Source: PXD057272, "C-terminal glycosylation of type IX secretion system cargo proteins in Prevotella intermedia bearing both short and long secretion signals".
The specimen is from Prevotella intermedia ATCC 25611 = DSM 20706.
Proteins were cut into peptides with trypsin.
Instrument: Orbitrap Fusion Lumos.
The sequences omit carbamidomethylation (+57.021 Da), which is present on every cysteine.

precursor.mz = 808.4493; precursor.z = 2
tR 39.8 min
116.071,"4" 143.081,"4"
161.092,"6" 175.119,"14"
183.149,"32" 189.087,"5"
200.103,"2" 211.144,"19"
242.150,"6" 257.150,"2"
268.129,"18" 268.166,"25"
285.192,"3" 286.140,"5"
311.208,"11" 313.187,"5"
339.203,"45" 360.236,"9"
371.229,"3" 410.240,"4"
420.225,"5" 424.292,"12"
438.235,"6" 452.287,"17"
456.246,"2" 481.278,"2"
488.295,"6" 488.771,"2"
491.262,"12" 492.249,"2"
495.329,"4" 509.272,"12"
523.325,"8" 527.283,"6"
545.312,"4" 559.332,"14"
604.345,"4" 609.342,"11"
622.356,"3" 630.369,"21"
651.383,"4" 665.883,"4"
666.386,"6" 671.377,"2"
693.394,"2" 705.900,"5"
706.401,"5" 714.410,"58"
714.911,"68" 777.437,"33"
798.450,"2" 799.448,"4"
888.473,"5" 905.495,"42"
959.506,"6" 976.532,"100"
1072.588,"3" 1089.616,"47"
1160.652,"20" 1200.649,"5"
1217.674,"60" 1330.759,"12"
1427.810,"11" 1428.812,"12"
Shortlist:
1. STPLGAIAQFAAQGKR, 99%
Formula: C71H118N22O21 | Precursor mass error: -0.1 ppm | Matched intensity: 92% | Observed mass: 1614.884 Da
Peak labels: y9 at 976.532 | y14++ iso1 at 714.911 | y12 at 1217.674 | y14++ at 714.410 | y10 at 1089.616 | internal-PLGA at 339.203 | y8 at 905.495 | y7 at 777.437 | internal-PL-CO at 183.149 | internal-PLG at 268.166 | y6 at 630.369 | y11 at 1160.652 | internal-PL at 211.144 | b3-H2O at 268.129 | internal-PLGAI at 452.287 | y1 at 175.119 | y5 at 559.332 | y13 at 1330.759 | b6-H2O at 509.272 | y14 iso1 at 1428.812 | y14 at 1427.810 | y12++ at 609.342 | y3 at 360.236 | internal-PLGAIA at 523.325 | y9-NH3 at 959.506 | internal-LGA at 242.150 | b6 at 527.283 | a2 at 161.092 | y13++ iso1 at 666.386 | y4 at 488.295 | b5-H2O at 438.235 | b2 at 189.087 | y14-NH3++ iso1 at 706.401 | b3 at 286.140 | y8-NH3 at 888.473 | y12-NH3 at 1200.649 | y14-NH3++ at 705.900 | internal-IAQ at 313.187 | internal-AA at 143.081 | y13++ at 665.883 | precursor-H2O++ at 799.448 | y10++ at 545.312 | y10-NH3 at 1072.588 | b7-H2O at 622.356 | b5 at 456.246 | y9++ at 488.771 | internal-AQ at 200.103 | b8-H2O at 693.394